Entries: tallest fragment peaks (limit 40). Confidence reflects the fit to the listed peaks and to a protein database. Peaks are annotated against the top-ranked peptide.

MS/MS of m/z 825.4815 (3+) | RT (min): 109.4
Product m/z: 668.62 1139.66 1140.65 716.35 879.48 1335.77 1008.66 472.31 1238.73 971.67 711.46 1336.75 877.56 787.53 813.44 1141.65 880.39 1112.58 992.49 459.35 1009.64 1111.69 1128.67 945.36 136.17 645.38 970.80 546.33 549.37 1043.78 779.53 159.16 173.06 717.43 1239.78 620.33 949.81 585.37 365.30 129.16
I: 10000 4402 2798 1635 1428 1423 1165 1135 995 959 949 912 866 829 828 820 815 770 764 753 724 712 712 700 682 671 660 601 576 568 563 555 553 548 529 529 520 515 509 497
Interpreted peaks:
- 459.35: y5
- 546.33: y6
- 645.38: y7
- 716.35: y8
- 787.53: y9
- 971.67: y11
- 1238.73: y14
- 620.33: y14++
- 1335.77: y15
- 668.62: y15++
- 711.46: b7
- 1008.66: b10
- 1139.66: b11
- 877.56: b9-H2O
- 129.16: a1
- 1111.69: a11
- 717.43: y8 isotope
- 1009.64: b10 isotope
- 1140.65: b11 isotope
- 1239.78: y14 isotope
- 1336.75: y15 isotope
Ranking:
#1 RALLGSIPSLMPPGLLAAAVSGLGGR	highly likely
Mods: none
Formula: C110H192N32O30S
Precursor mass error: +1.0 ppm
Intensity explained: 70%
Backbone bonds with an ion: 10 of 25
Organism: Mus musculus
Precursor neutral mass: 2473.423 Da
Order not fixed by the main ion series: R1-I7, P8-L10, P13-L15, L16-A17, G22-R26

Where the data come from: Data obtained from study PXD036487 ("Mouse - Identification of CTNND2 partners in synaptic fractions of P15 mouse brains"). Sample source (organism): Mus musculus. Conditions of this sample: strain: Swiss; material: brain synaptic membrane fraction; time: postnatal day 15. The protease used was trypsin. The instrument was Orbitrap Fusion, and the fragmentation method was HCD. Fragments were measured at unit resolution, so match them within 0.5 m/z.